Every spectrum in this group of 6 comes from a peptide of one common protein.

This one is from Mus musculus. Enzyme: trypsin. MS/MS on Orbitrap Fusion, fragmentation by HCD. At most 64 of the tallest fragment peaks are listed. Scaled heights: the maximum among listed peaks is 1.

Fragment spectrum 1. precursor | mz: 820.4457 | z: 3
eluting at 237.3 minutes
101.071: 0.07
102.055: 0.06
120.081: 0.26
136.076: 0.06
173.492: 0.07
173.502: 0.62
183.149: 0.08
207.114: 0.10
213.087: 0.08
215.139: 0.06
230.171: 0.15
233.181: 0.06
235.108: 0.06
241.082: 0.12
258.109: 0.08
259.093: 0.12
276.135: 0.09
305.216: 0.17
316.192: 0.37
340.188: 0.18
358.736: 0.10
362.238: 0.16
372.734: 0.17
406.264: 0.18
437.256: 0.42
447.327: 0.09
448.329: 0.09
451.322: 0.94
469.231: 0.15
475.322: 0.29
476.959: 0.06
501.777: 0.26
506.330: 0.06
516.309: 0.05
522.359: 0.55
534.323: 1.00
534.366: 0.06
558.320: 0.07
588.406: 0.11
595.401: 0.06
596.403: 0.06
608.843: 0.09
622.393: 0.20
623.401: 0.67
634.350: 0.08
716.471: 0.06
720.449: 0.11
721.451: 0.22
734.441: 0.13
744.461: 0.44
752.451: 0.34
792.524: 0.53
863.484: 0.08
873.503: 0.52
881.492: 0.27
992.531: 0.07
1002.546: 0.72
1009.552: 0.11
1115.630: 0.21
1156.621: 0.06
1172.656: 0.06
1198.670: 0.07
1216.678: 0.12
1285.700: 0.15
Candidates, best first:
* (tmtpro)-TQPLEELTSFQEETAK(tmtpro) (99%)
Assigned peaks: 451.322 is y1, 522.359 is y2, 623.401 is y3, 752.451 is y4, 881.492 is y5, 1009.552 is y6, 1156.621 is y7, 406.264 is b1, 534.323 is b2, 744.461 is b4, 873.503 is b5, 1002.546 is b6, 1115.630 is b7, 1216.678 is b8, 734.441 is y4-H2O, 863.484 is y5-H2O, 992.531 is y6-NH3, 516.309 is b2-H2O, 1198.670 is b8-H2O, 1285.700 is b9-H2O, 506.330 is a2, 207.114 is int. SF-CO, 215.139 is int. LT, 235.108 is int. SF, 241.082 is int. EE-H2O, 258.109 is int. QE, 259.093 is int. EE, 276.135 is int. FQ, 340.188 is int. PLE, 469.231 is int. PLEE, 101.071 is immonium Q, 102.055 is immonium E, 120.081 is immonium F, 305.216 is tag ion

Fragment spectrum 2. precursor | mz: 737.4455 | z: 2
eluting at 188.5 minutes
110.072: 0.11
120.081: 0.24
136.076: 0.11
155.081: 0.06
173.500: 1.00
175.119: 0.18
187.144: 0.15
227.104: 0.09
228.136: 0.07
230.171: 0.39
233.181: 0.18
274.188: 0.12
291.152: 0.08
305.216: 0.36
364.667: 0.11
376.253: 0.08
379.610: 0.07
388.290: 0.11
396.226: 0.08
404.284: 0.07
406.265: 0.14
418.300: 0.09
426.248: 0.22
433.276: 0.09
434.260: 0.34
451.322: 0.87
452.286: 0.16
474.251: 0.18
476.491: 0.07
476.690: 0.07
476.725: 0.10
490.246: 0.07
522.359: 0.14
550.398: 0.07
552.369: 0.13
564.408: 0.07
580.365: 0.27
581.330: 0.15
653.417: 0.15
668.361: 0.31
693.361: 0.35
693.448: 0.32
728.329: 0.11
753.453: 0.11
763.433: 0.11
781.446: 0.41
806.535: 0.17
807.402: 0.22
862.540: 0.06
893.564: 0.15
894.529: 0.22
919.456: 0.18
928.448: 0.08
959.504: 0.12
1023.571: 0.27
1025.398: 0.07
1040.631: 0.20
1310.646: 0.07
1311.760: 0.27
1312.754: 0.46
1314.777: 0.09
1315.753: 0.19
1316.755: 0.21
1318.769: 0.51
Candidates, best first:
* (tmtpro)-EFSILEK(tmtpro) (99%)
Assigned peaks: 451.322 is y1, 580.365 is y2, 693.448 is y3, 806.535 is y4, 893.564 is y5, 1040.631 is y6, 434.260 is b1, 581.330 is b2, 668.361 is b3, 781.446 is b4, 894.529 is b5, 1023.571 is b6, 763.433 is b4-H2O, 406.265 is a1, 753.453 is a4, 120.081 is immonium F, 305.216 is tag ion

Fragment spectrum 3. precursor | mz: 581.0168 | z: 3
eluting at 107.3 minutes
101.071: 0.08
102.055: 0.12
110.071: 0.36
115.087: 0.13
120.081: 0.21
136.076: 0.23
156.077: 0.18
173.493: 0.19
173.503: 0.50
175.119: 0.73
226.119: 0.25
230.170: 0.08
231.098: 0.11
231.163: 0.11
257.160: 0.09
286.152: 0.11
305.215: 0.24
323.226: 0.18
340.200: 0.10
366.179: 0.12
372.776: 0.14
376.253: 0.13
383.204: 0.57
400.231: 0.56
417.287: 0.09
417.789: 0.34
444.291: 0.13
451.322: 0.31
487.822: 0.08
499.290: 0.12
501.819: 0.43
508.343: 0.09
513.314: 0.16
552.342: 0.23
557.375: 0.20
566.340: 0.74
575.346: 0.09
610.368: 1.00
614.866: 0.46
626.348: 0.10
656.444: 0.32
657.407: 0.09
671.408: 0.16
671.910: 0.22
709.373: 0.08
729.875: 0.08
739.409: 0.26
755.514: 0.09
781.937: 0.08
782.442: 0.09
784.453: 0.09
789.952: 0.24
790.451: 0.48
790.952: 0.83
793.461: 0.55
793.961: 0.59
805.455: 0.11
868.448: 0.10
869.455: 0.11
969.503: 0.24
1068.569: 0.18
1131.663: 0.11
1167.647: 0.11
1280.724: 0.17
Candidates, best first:
* (tmtpro)-RLVVTEEPIPQR (99%)
Assigned peaks: 175.119 is y1, 400.231 is y3, 513.314 is y4, 257.160 is y4++, 610.368 is y5, 739.409 is y6, 868.448 is y7, 969.503 is y8, 1068.569 is y9, 1167.647 is y10, 1280.724 is y11, 231.163 is b1++, 501.819 is b6++, 1131.663 is b7, 566.340 is b7++, 614.866 is b8++, 671.408 is b9++, 286.152 is y2-NH3, 383.204 is y3-NH3, 557.375 is b2-NH3, 656.444 is b3-NH3, 755.514 is b4-NH3, 226.119 is int. PQ, 231.098 is int. TE, 101.071 is immonium Q, 102.055 is immonium E, 305.215 is tag ion, 671.910 is b9++ isotope

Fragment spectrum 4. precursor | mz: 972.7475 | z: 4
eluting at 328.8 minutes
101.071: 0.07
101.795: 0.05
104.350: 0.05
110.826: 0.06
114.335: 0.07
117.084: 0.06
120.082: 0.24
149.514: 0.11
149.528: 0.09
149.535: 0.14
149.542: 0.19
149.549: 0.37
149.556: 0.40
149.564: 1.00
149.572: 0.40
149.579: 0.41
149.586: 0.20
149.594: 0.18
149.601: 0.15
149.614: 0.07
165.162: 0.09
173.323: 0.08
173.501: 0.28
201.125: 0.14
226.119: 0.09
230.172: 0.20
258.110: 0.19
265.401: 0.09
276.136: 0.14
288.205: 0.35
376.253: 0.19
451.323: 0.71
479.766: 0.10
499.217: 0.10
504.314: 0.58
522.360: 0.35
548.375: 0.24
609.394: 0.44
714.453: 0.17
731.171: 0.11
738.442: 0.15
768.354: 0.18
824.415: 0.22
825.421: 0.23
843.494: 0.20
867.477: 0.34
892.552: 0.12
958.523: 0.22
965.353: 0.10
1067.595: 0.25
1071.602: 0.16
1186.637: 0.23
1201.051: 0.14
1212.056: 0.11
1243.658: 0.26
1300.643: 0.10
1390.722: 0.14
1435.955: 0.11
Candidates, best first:
* (tmtpro)-AQPLEDLDGFQELFQTPAGASDSVTVEESAK(tmtpro) (99%)
Assigned peaks: 451.323 is y1, 522.360 is y2, 609.394 is y3, 738.442 is y4, 867.477 is y5, 1067.595 is y7, 376.253 is b1, 504.314 is b2, 714.453 is b4, 843.494 is b5, 958.523 is b6, 1071.602 is b7, 1186.637 is b8, 1243.658 is b9, 1390.722 is b10, 226.119 is int. PAG, 499.217 is int. PAGASD, 101.071 is immonium Q, 120.082 is immonium F

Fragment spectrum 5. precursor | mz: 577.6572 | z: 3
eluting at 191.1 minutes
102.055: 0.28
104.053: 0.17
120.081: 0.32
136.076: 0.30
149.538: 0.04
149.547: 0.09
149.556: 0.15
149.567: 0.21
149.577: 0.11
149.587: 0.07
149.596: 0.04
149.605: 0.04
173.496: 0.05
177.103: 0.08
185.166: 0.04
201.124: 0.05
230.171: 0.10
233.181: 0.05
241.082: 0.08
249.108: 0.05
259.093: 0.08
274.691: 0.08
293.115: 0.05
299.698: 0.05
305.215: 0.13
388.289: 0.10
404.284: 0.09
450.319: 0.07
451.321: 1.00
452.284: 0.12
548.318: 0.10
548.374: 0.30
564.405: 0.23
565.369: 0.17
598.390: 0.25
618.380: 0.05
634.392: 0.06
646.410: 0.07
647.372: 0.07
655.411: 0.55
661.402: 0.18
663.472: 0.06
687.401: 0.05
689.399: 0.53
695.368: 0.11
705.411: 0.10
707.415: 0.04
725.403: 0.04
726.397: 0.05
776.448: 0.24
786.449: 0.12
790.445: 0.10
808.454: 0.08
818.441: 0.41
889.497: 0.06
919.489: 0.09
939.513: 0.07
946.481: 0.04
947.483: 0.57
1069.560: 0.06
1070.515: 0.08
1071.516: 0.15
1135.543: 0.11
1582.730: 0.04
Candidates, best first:
* (tmtpro)-FLC(cam)ETDIPK(tmtpro) (90%)
Assigned peaks: 451.321 is y1, 548.374 is y2, 274.691 is y2++, 452.284 is b1, 565.369 is b2, 725.403 is b3, 1070.515 is b6, 102.055 is immonium E, 120.081 is immonium F, 305.215 is tag ion

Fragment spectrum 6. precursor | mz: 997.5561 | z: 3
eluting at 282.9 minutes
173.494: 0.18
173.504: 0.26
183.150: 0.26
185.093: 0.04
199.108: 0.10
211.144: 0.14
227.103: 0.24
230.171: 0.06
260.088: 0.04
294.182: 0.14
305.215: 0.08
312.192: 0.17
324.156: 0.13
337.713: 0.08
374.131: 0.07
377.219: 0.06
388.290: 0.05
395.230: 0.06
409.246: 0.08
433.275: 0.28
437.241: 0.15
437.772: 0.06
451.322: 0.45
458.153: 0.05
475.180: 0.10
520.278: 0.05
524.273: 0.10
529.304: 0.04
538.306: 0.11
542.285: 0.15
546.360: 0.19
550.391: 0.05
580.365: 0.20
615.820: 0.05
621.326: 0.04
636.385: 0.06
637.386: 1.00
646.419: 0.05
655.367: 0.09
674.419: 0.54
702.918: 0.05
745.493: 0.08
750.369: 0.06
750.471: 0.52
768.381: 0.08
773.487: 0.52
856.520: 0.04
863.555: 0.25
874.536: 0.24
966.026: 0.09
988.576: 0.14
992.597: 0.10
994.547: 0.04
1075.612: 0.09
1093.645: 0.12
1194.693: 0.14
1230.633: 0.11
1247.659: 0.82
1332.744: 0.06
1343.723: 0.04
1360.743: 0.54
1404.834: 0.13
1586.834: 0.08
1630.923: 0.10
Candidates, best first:
* (tmtpro)-QLQVTNSGDIPEPITTEILGEK(tmtpro) (99%)
Assigned peaks: 451.322 is y1, 580.365 is y2, 637.386 is y3, 750.471 is y4, 863.555 is y5, 992.597 is y6, 1093.645 is y7, 1194.693 is y8, 1404.834 is y10, 702.918 is y10++, 1630.923 is y12, 433.275 is b1, 546.360 is b2, 674.419 is b3, 773.487 is b4, 874.536 is b5, 988.576 is b6, 1075.612 is b7, 1247.659 is b9, 1360.743 is b10, 1586.834 is b12, 856.520 is b5-H2O, 1230.633 is b9-NH3, 1343.723 is b10-NH3, 646.419 is a3, 745.493 is a4, 1332.744 is a10, 183.150 is int. IP-CO, 199.108 is int. PE-CO, 211.144 is int. IP, 227.103 is int. PE, 260.088 is int. SGD, 294.182 is int. PIT-H2O, 312.192 is int. PIT, 324.156 is int. PEP, 374.131 is int. NSGD, 437.241 is int. IPEP, 542.285 is int. PITTE, 655.367 is int. PITTEI, 305.215 is tag ion

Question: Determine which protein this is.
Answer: Proliferation marker protein Ki-67 (Mki67, E9PVX6).